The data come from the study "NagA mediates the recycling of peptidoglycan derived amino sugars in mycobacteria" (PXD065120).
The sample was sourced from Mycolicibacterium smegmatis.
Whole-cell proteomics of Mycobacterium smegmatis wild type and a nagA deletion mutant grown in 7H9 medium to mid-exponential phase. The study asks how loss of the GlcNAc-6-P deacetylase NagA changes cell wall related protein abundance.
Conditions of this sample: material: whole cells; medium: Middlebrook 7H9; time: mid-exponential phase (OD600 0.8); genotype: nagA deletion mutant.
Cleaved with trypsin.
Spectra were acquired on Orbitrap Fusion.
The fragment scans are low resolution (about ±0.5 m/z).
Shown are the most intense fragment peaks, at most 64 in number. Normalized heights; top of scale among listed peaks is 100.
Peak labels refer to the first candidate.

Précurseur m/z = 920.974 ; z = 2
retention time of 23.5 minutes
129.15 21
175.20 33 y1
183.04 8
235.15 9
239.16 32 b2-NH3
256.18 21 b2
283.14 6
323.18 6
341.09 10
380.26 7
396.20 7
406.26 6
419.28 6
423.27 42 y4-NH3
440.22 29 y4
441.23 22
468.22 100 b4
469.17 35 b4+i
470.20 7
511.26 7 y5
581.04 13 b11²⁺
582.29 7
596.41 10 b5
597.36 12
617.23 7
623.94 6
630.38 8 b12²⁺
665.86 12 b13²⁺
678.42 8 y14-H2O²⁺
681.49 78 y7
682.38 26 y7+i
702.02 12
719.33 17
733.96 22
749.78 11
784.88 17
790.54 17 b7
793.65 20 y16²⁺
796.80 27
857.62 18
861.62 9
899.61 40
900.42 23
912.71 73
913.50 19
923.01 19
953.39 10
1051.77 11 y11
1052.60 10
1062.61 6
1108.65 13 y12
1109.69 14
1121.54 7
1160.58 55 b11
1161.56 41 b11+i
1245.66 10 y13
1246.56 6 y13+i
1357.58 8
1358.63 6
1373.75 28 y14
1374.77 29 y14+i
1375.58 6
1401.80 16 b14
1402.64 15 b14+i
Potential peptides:
  VRPDQHGPSADVAAPPAR, probability 99%
Mods: none
Observed mass: 1839.933 Da
Stretches of unproven order: V1-R2, P3-D4, P8-D11, P15-A17